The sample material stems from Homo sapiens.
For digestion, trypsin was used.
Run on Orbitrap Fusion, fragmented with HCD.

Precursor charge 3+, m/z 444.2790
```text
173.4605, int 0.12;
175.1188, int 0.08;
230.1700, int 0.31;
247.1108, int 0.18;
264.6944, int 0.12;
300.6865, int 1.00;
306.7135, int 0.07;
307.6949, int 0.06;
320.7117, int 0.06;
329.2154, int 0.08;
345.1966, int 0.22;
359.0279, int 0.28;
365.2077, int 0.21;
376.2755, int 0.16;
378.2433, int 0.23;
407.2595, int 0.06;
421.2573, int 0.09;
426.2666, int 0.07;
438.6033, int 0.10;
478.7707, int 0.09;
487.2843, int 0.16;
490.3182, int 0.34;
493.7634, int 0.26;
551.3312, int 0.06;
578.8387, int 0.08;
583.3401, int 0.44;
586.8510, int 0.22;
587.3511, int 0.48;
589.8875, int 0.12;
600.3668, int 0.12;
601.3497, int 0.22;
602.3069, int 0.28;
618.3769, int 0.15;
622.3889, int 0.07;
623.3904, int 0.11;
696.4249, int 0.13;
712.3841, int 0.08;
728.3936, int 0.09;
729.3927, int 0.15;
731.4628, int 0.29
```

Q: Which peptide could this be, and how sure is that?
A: {"(tmt)-RVDIQNK(tmt)": "secure"}

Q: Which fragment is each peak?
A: 300.6865 is b3(2+), 583.3401 is b3-NH3, 490.3182 is y2, 230.1700 is intact tag, 731.4628 is y4, 601.3497 is y3-NH3, 376.2755 is y1, 618.3769 is y3, 696.4249 is b4-NH3, 600.3668 is b3, 438.6033 is parent-NH3(3+), 421.2573 is b5(2+)

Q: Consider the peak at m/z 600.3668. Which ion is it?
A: The signal at m/z 600.3668 is annotated b3: the first 3 residues (RVD), charge 1+.

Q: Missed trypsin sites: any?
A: Missed sites: 1, after R1.

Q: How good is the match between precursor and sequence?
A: The error is +1.3 ppm, given a calculated m/z of 444.2784.

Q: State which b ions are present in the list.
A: b3 and b5.